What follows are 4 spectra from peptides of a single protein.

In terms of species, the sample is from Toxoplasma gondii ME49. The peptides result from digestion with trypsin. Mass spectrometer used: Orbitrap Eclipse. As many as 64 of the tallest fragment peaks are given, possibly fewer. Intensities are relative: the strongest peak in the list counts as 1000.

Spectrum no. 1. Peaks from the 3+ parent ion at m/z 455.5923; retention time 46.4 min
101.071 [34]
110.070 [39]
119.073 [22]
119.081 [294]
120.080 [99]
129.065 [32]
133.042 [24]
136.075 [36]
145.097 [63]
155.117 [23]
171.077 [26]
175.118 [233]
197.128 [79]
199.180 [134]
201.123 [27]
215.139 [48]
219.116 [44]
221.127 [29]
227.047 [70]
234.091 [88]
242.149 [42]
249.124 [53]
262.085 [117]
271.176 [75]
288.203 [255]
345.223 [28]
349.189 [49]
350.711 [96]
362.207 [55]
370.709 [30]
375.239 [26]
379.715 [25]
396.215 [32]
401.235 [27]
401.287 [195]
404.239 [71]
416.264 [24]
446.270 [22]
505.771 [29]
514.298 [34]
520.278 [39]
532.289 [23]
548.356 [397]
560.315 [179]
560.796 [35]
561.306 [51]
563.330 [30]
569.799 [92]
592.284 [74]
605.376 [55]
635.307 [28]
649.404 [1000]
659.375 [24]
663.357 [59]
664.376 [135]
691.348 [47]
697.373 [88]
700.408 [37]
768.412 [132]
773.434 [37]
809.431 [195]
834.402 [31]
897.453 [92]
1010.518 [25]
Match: LIGALEAHTNGLR (0.99)
Assigned peaks: 288.203 (y(2)); 175.118 (y(1)); 560.315 (y(5)); 199.180 (a(2)); 768.412 (y(7)); 569.799 (y(11)(2+)); 897.453 (y(8)); 697.373 (y(6)); 271.176 (y(2)-NH3); 349.189 (y(6)(2+)); 242.149 (int(IGA)); 110.070 (imm H); 560.796 (y(11)-H2O(2+)); 505.771 (y(9)(2+)); 345.223 (y(3)); 532.289 (y(10)-H2O(2+))

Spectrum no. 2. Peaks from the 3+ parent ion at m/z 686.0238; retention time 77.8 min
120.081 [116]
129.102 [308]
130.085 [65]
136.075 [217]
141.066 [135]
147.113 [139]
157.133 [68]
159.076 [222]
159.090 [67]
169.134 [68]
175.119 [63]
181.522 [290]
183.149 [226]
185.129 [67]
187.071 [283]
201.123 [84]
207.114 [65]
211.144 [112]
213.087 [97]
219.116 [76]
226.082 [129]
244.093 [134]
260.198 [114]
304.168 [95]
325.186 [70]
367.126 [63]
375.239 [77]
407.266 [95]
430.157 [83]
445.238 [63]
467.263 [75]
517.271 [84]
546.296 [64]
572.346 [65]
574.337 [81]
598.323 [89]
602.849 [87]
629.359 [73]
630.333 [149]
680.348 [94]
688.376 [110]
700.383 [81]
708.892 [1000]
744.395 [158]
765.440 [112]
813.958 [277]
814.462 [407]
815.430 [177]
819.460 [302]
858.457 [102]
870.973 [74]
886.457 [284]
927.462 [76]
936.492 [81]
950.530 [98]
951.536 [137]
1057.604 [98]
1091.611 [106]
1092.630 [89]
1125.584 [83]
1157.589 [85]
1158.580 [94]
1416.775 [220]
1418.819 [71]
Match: GEENPLPDLSGKPDTVFIK (0.99)
Assigned peaks: 708.892 (y(13)(2+)); 814.462 (y(15)(2+) 13C); 129.102 (y(1)-H2O); 819.460 (y(7)); 187.071 (b(2)); 813.958 (y(15)(2+)); 159.076 (a(2)); 1416.775 (y(13)); 147.113 (y(1)); 120.081 (imm F); 260.198 (y(2)); 765.440 (y(14)(2+)); 1091.611 (y(10)); 407.266 (y(3)); 680.348 (prec-NH3(3+)); 598.323 (int(PDLSGK)); 602.849 (y(11)(2+)); 430.157 (b(4)); 700.383 (y(13)-NH3(2+)); 870.973 (y(16)(2+)); 325.186 (int(NPL)); 130.085 (y(1)-NH3)

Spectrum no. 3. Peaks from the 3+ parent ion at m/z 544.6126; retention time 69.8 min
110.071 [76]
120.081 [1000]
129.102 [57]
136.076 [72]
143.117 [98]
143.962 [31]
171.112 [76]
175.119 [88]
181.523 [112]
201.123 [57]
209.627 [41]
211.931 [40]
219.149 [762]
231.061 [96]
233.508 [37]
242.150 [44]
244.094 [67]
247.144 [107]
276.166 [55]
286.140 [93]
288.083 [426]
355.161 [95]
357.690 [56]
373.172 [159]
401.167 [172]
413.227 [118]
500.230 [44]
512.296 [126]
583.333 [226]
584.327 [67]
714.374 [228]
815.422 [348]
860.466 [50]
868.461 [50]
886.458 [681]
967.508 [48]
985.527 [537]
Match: FVDDGIVATMAVHTR (0.99)
Assigned peaks: 120.081 (imm F); 219.149 (a(2)); 886.458 (y(8)); 985.527 (y(9)); 288.083 (int(DDG)); 815.422 (y(7)); 714.374 (y(6)); 583.333 (y(5)); 401.167 (int(DDGI)); 512.296 (y(4)); 413.227 (y(3)); 247.144 (b(2)); 143.117 (int(GI-CO)); 231.061 (int(DD)); 286.140 (int(DGI)); 175.119 (y(1)); 110.071 (imm H); 171.112 (int(GI)); 357.690 (y(6)(2+)); 276.166 (y(2)); 967.508 (y(9)-H2O)

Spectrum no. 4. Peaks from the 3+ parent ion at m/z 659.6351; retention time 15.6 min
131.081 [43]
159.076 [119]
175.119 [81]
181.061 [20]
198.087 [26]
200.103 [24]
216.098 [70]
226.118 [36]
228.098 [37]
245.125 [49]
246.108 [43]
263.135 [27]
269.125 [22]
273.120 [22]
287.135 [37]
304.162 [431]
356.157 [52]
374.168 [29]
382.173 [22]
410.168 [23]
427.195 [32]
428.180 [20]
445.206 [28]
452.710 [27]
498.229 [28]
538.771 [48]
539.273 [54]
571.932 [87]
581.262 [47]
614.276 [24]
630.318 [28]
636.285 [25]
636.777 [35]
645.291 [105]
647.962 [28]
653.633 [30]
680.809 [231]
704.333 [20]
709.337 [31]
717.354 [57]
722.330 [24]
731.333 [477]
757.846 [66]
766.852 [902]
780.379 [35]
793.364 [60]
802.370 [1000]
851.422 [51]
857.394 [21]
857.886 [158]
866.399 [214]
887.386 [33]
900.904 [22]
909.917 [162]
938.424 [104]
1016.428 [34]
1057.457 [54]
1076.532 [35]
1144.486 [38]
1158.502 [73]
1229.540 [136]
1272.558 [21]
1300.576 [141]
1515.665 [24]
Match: TGSQAATAQQEAEERDER (0.99)
Assigned peaks: 802.370 (y(14)(2+)); 766.852 (y(13)(2+)); 731.333 (y(12)(2+)); 304.162 (y(2)); 680.809 (y(11)(2+)); 866.399 (y(15)(2+)); 909.917 (y(16)(2+)); 857.886 (y(15)-NH3(2+)); 159.076 (b(2)); 645.291 (y(10)(2+)); 938.424 (y(17)(2+)); 175.119 (y(1)); 216.098 (int(SQ)); 757.846 (y(13)-H2O(2+)); 793.364 (y(14)-H2O(2+)); 356.157 (b(4)-H2O); 581.262 (y(9)(2+)); 246.108 (b(3)); 131.081 (a(2)); 1144.486 (y(9)-NH3); 287.135 (y(2)-NH3); 228.098 (b(3)-H2O); 636.777 (y(10)-NH3(2+)); 1016.428 (y(8)-NH3); 887.386 (y(7)-NH3); 427.195 (b(5)-H2O); 653.633 (prec-H2O(3+)); 374.168 (b(4)); 445.206 (b(5)); 498.229 (b(6)-H2O); 452.710 (y(7)(2+)); 198.087 (int(SQ-H2O)); 636.285 (y(10)-H2O(2+)); 722.330 (y(12)-H2O(2+)); 200.103 (int(QA)); 1515.665 (y(13)-NH3); 900.904 (y(16)-H2O(2+)); 273.120 (int(GSQ)); 1272.558 (y(10)-NH3); 857.394 (y(15)-H2O(2+)); 428.180 (b(5)-NH3); 704.333 (y(5))

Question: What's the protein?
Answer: FACT complex subunit (FACT140, A0A125YHC4).

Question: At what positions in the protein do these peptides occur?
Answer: FVDDGIVATMAVHTR (235-249), TGSQAATAQQEAEERDER (599-616), GEENPLPDLSGKPDTVFIK (742-760), LIGALEAHTNGLR (832-844).

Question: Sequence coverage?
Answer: 65 of 1198 amino acid residues (5%).